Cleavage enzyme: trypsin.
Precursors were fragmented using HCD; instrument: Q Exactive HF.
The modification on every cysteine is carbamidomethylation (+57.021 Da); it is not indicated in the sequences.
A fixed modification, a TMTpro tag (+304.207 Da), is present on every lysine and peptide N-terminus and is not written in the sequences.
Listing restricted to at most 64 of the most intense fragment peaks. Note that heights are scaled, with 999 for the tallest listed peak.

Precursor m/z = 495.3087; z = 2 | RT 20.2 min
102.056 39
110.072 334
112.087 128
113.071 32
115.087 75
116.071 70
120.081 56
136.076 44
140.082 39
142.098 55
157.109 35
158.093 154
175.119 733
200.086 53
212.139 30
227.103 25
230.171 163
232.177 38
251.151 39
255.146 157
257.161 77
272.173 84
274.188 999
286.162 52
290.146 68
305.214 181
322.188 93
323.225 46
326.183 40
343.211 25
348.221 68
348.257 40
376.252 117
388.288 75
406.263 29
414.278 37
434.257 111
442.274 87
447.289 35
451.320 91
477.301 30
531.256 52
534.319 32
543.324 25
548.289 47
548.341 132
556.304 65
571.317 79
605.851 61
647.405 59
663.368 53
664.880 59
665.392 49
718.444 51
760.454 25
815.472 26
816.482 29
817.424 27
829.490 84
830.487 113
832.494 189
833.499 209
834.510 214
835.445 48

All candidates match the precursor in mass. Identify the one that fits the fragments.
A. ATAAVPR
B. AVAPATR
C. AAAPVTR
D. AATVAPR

D fits best.

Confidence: high
Explained peaks: imm. R-NH3 (112.087), y1-H2O (157.109), y1-NH3 (158.093), y1 (175.119), y2-NH3 (255.146), y2 (272.173), tag ion (305.214), y3-NH3 (326.183), y3 (343.211), a1 (348.257), b1 (376.252), y4 (442.274), b2 (447.289), y5 (543.324), b3 (548.341), b4 (647.405), b5 (718.444)